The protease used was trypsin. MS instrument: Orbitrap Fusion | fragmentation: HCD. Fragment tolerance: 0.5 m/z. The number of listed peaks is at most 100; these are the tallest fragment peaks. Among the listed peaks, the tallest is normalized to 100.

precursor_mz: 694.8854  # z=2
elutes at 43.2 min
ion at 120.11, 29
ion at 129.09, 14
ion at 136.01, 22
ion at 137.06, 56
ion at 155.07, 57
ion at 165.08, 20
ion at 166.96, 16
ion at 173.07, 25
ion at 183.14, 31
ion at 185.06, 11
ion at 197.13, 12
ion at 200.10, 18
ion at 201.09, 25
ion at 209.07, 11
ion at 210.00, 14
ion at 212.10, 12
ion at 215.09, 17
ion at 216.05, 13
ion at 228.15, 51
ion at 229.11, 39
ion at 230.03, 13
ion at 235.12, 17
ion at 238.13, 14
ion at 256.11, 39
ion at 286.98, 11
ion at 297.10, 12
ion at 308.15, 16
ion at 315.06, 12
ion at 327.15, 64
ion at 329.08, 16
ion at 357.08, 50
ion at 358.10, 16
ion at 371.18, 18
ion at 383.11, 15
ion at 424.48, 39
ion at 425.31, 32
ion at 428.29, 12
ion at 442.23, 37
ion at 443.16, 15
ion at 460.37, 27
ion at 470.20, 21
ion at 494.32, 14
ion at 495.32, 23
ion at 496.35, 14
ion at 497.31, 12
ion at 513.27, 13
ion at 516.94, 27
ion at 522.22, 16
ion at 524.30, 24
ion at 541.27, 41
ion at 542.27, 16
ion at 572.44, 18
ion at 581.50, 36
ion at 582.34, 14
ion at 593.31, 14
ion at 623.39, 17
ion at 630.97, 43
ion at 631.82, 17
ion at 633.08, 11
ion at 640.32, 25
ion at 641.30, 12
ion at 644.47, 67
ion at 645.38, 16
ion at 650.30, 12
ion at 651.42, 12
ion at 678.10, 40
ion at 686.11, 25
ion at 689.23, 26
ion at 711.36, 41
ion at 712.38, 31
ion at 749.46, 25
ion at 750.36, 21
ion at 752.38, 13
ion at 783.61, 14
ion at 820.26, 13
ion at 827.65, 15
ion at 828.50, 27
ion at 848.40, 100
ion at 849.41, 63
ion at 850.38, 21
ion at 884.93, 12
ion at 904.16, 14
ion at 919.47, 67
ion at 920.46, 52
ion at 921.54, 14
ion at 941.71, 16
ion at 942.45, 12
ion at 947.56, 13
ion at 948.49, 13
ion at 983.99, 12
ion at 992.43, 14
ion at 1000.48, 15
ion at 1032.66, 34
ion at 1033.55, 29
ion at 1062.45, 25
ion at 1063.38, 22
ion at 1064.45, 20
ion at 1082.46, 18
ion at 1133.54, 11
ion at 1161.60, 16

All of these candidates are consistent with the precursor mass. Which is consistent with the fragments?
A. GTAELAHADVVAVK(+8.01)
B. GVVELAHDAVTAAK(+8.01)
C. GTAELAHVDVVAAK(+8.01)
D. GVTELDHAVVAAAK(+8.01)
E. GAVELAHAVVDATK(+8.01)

It is E, GAVELAHAVVDATK(+8.01).

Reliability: near certain
What each peak is:
- b2+, 129.09
- y1-H2O+, 137.06
- y1+, 155.07
- a3+, 200.10
- b3-H2O+, 210.00
- b3+, 228.15
- y2-H2O+, 238.13
- y2+, 256.11
- y3+, 327.15
- a4+, 329.08
- b4+, 357.08
- b4+ isotope, 358.10
- y4+, 442.23
- y4+ isotope, 443.16
- y9++, 460.37
- b5+, 470.20
- a6+, 513.27
- y10++, 516.94
- y5+ or b6+, 541.27
- y11++, 581.50
- y12++, 630.97
- y6+, 640.32
- y6+ isotope, 641.30
- precursor-H2O++, 686.11
- y7+, 711.36
- y8+, 848.40
- y8+ isotope, 849.41
- y9+, 919.47
- b10+, 947.56
- y10+, 1032.66
- b11+, 1062.45
- b12+, 1133.54
- y11+, 1161.60